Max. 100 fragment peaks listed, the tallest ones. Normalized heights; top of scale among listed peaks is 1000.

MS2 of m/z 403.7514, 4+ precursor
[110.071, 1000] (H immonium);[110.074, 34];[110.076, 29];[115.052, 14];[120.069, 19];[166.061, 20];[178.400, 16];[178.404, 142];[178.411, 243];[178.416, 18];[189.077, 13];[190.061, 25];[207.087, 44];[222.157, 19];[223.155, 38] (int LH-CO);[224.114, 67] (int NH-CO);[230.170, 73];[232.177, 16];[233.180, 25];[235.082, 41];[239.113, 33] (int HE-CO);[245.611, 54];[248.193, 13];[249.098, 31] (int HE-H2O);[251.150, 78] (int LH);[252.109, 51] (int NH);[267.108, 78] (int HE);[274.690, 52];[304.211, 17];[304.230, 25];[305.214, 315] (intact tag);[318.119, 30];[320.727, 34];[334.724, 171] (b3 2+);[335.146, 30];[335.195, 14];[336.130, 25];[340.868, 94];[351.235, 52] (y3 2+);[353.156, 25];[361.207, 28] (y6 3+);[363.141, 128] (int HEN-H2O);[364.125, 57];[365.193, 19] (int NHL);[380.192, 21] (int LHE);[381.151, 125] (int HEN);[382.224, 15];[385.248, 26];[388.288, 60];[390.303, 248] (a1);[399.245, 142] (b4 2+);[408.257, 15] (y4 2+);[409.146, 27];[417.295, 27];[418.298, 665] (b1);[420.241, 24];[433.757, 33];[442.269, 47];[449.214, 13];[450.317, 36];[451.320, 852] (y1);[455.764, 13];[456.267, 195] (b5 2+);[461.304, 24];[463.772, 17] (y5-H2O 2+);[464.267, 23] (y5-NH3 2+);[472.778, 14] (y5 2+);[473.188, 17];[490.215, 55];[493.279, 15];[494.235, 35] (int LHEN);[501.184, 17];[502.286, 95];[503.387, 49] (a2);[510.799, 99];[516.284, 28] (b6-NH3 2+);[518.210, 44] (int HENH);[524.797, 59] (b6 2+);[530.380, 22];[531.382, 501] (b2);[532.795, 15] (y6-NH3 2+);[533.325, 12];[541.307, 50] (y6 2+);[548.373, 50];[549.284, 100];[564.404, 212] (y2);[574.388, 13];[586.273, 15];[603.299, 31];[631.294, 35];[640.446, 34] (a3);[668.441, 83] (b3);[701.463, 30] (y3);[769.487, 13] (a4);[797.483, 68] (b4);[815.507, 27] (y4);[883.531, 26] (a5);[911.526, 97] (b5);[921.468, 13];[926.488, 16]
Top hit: (tmtpro)-LLHENHLK(tmtpro), 99%
Monoisotopic mass: 1610.9754 Da; Error: +0.7 ppm; Share of listed intensity explained: 72%; Species: Homo sapiens; Neutral mass: 1610.976 Da; Order not fixed by the main ion series: none

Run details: The sample was prepared from Homo sapiens. Sample details: strain: HCT116; material: cell lysate; extract: soluble fraction after 48-58 °C heat gradient; multiplexed treatments: water control, O-acetyl-ADP-ribose, ADP-ribose, nicotinamide, NAD, AMP (1 mM each). Protease used: trypsin. Instrument = Orbitrap Fusion Lumos; fragmentation = HCD.